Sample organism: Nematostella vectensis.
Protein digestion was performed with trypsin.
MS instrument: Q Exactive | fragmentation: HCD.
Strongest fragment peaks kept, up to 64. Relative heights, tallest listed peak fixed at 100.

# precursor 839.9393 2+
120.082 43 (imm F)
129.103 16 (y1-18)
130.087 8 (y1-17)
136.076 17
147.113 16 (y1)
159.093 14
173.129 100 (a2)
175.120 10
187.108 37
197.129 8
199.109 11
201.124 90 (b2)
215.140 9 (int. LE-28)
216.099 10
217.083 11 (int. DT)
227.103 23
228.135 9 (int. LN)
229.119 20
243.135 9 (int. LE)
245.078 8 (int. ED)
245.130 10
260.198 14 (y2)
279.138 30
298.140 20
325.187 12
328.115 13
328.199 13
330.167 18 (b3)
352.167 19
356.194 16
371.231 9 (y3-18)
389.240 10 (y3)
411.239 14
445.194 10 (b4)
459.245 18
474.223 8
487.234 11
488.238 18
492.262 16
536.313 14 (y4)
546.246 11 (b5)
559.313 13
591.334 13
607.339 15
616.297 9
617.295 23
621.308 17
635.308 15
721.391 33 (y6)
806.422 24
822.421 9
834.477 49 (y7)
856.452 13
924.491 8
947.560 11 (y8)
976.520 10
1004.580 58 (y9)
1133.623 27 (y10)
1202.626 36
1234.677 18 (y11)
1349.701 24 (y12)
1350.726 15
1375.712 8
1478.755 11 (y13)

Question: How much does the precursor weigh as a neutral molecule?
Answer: Using (m/z − 1.00728) × 2, the mass is 1677.864 Da.

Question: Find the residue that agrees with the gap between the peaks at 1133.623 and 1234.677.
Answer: That is a gap of 101.054, so it matches threonine (T) (residue mass 101.048).

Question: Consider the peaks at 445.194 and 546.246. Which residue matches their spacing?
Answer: A residue mass of 101.048, that of threonine (T), matches the observed gap of 101.052.

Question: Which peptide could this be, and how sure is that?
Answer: SLEDTEGILNAFEIK
Posterior probability: 0.99

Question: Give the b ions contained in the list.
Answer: b2, b3, b4 and b5.